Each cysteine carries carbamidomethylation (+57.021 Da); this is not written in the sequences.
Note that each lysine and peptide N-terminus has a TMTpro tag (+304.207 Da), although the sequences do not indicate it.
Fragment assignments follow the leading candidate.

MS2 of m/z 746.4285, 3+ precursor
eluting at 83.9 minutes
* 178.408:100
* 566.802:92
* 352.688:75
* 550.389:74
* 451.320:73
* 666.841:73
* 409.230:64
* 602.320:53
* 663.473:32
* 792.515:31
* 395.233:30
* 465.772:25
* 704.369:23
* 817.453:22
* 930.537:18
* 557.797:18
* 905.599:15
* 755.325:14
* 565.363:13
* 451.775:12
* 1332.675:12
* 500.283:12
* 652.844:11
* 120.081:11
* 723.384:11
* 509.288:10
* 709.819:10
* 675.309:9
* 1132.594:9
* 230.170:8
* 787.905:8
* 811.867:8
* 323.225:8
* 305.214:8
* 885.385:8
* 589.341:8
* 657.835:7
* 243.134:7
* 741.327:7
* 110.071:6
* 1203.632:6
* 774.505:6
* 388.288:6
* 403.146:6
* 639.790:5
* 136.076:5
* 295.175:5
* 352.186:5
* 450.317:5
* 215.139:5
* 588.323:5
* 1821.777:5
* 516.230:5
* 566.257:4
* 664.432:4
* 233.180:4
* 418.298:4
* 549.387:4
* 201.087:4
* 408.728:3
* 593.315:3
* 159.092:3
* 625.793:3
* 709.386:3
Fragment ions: 451.32 is y1 +K, 550.39 is y2 +V, 663.47 is y3 +I, 792.52 is y4 +E, 905.60 is y5 +I, 589.34 is b2 +FH, 295.18 is b2²⁺, 704.37 is b3 +D, 352.69 is b3²⁺, 817.45 is b4 +I, 409.23 is b4²⁺, 930.54 is b5 +I, 465.77 is b5²⁺, 509.29 is b6²⁺ +S, 1132.59 is b7 +D, 566.80 is b7²⁺, 1203.63 is b8 +A, 602.32 is b8²⁺, 1332.68 is b9 +E, 666.84 is b9²⁺, 723.38 is b10²⁺ +I, 787.91 is b11²⁺ +E, 774.51 is y4-H2O, 500.28 is b6-H2O²⁺, 557.80 is b7-H2O²⁺, 593.32 is b8-H2O²⁺, 657.84 is b9-H2O²⁺, 201.09 is int(AE), 215.14 is int(EI-CO), 243.13 is int(EI), 403.15 is int(SDAE), 110.07 is imm. H, 120.08 is imm. F, 305.21 is tag ion
Matches:
1. FHDIISDAEIEIVK 99%
Mods: only the fixed ones; Elemental formula: C90[13C]14H167N19[15N]4O30; Theoretical neutral mass: 2236.2600 Da; Precursor mass error: +1.6 ppm; Intensity explained: 73%; Bond coverage: 12 of 13; Protein's organism: Homo sapiens; Measured neutral mass: 2236.264 Da; Order not fixed by the main ion series: F1-H2

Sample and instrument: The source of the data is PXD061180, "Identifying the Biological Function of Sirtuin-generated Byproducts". Material from Homo sapiens was analysed. Experimental condition: strain: HCT116; material: cell lysate; extract: soluble fraction after 48-58 °C heat gradient; multiplexed treatments: water control, O-acetyl-ADP-ribose, ADP-ribose, nicotinamide, NAD, AMP (1 mM each). Proteolysis: trypsin. Fragmentation by HCD; spectra measured on Orbitrap Fusion Lumos.